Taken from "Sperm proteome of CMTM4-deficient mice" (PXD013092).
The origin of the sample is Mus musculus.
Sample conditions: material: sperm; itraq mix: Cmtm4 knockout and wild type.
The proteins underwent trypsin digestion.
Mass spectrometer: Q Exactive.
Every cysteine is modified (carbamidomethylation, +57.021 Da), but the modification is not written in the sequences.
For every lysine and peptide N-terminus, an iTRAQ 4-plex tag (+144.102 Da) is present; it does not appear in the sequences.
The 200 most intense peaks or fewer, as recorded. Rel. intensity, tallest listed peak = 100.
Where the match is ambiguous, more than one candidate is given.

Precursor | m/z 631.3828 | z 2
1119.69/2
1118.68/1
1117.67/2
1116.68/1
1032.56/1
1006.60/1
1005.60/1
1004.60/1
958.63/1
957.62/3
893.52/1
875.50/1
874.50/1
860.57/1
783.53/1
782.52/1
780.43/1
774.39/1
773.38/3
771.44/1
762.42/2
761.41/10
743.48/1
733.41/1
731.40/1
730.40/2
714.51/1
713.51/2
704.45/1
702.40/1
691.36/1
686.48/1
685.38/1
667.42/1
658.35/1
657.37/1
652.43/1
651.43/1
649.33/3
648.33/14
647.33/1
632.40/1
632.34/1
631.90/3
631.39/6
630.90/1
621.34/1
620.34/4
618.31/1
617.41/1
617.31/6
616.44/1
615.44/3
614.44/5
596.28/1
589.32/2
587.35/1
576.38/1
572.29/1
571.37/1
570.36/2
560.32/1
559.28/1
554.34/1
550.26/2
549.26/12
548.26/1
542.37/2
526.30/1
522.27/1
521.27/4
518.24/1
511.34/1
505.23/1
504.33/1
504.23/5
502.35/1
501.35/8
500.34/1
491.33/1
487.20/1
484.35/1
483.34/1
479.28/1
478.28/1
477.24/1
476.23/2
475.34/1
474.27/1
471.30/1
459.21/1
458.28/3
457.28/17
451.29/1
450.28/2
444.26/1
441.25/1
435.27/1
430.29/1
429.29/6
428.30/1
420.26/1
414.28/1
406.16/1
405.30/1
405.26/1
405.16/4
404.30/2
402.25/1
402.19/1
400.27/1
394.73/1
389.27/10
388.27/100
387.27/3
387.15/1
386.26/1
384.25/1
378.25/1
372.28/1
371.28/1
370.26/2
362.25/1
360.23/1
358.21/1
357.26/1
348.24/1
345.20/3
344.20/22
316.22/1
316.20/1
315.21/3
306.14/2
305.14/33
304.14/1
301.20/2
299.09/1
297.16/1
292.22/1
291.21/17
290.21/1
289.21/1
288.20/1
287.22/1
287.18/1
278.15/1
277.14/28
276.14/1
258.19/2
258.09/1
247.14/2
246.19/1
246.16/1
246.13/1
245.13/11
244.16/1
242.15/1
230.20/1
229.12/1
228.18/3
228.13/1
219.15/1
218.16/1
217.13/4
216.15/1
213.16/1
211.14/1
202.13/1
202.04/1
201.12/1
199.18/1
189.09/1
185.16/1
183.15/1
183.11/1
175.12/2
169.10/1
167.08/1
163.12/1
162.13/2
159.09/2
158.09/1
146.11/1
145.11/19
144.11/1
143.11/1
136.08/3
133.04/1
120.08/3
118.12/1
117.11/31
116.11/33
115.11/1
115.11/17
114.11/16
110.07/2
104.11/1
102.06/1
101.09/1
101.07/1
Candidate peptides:
* CPFVLIPK 99%
Modifications: only the fixed ones | Chemical formula: C55[13C]6H100N12[15N]2O12S | Theoretical neutral mass: 1260.7508 Da | Bonds covered: 7 of 7 | Source protein: WAP four-disulfide core domain protein 15B (Wfdc15b, Q9JHY4) | Protein positions: 43-50 | Taxon: Mus musculus | Measured neutral mass: 1260.751 Da
Peak identities:
114.11,reporter ion
115.11,reporter ion
115.11,reporter ion
116.11,reporter ion
117.11,reporter ion
118.12,reporter ion 13C
120.08,immonium F
133.04,immonium C(cam)
145.11,tag ion
146.11,tag ion 13C
183.15,int. IP-CO
185.16,int. VL-CO
211.14,int. IP
213.16,int. VL
217.13,int. PF-CO
219.15,int. FV-CO
245.13,int. PF
246.13,int. PF 13C
247.14,int. FV
277.14,a1
278.15,a1 13C
291.21,y1
292.22,y1 13C
305.14,b1
306.14,b1 13C
344.20,int. PFV
345.20,int. PFV 13C
360.23,int. FVL
370.26,y2-H2O
388.27,y2
389.27,y2 13C
402.19,b2
457.28,int. PFVL
458.28,int. PFVL 13C
483.34,y3-H2O
484.35,y3-H2O 13C
501.35,y3
502.35,y3 13C
521.27,a3
522.27,a3 13C
549.26,b3
550.26,b3 13C
570.36,int. PFVLI
571.37,int. PFVLI 13C
614.44,y4
615.44,y4 13C
616.44,y4 13C2
620.34,a4
621.34,a4 13C
648.33,b4
649.33,b4 13C
667.42,int. PFVLIP
713.51,y5
714.51,y5 13C
761.41,b5
762.42,b5 13C
860.57,y6
874.50,b6
875.50,b6 13C
957.62,y7
958.63,y7 13C